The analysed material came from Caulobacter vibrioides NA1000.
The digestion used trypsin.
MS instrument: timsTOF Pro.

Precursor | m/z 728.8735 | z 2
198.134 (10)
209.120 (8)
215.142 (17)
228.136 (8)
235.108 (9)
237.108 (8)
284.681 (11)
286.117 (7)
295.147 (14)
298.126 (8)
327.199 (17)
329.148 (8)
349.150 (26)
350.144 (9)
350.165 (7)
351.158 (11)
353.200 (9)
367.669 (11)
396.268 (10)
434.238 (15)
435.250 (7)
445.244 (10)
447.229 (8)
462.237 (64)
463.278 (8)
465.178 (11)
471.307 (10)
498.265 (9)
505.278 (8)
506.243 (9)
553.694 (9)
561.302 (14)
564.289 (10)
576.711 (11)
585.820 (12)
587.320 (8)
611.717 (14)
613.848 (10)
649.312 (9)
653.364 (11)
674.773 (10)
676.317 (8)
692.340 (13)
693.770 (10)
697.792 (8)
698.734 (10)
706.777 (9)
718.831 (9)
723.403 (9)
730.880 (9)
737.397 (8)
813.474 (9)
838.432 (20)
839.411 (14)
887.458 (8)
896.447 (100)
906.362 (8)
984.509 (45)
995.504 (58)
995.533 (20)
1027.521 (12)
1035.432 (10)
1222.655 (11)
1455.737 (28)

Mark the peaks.
y5: 653.36
y7: 839.41
y8: 896.45
y9: 995.50
y9 2+: 498.27
y11: 1222.66
b2: 235.11
b3: 349.15
b4: 462.24
b5: 561.30
a4: 434.24

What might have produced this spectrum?
AYNLVGGETLTYR
Estimated confidence: very strong
Other contenders: -